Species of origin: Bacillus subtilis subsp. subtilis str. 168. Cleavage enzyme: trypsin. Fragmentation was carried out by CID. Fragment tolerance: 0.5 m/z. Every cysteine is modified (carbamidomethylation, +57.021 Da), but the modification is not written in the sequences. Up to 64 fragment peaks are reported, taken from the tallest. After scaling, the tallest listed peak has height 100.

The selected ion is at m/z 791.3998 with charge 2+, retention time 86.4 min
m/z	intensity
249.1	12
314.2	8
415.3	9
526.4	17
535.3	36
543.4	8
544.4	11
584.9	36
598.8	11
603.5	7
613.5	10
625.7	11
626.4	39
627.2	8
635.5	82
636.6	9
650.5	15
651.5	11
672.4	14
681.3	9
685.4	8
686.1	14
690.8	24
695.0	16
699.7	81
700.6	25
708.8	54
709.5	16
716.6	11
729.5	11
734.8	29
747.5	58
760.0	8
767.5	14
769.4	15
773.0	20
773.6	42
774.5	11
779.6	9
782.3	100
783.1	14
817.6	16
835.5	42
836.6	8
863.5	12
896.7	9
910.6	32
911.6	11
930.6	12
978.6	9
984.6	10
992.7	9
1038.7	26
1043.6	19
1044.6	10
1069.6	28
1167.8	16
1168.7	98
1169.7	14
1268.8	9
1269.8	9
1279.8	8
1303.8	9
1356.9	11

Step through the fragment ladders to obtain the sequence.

The precursor ion (m/z 791.3998, charge 2+) has a neutral mass of 1580.785 Da.

The y series goes from the C-terminus, and its starting value is water plus a proton (19.018):
y(n) 650.5: +631.5 = a stretch of undetermined residues
y(n) 747.5: +97.0 = P
y(n) 910.6: +163.1 = Y
y(n) 1038.7: +128.1 = K/Q
y(n) 1167.8: +129.1 = E
y(n) 1268.8: +101.0 = T
Whole peptide (MH+) minus the last y ion: 313.0 = a stretch of undetermined residues

In the b series, reading runs from the N-terminus and begins at a proton (1.007):
b(n) 314.2: +313.2 = a stretch of undetermined residues
b(n) 415.3: +101.1 = T
b(n) 544.4: +129.1 = E
b(n) 672.4: +128.0 = K/Q
b(n) 835.5: +163.1 = Y
b(n) 1069.6: +234.1 = a mass that would fit A + Y, or F + S, or H + P, or M(+15.99) + S
b(n) 1168.7: +99.1 = V
b(n) 1269.8: +101.1 = T
Delta (MH+ - H2O - last b): 294.0 = a mass that would fit F + F, or F + M(+15.99), or M + Y, or M(+15.99) + M(+15.99)

From b 1069.6, y 650.5 and the neutral mass: 137.3 = H

That gives [gap 313.2]TE(K/Q)YPHVT[gap 294.0]; these steps do not settle the rest.

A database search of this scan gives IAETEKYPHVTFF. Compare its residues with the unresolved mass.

IAE accounts for the 313.2 gap (calc. 313.164).
FF accounts for the 294.0 gap (calc. 294.137).
Total: 1580.787 Da calculated, 1580.785 Da from the precursor.

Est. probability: 0.99
Fragment annotation: 314.2 = b3, 415.3 = b4, 526.4 = b5-H2O, 535.3 = b9^2, 544.4 = b5, 650.5 = y5, 672.4 = b6, 699.7 = y11^2, 729.5 = y6-H2O, 747.5 = y6, 782.3 = parent-H2O^2, 817.6 = b7-H2O, 835.5 = b7, 836.6 = b7 iso1, 910.6 = y7, 911.6 = y7 iso1, 1038.7 = y8, 1069.6 = b9, 1167.8 = y9, 1168.7 = b10, 1169.7 = b10 iso1, 1268.8 = y10, 1269.8 = b11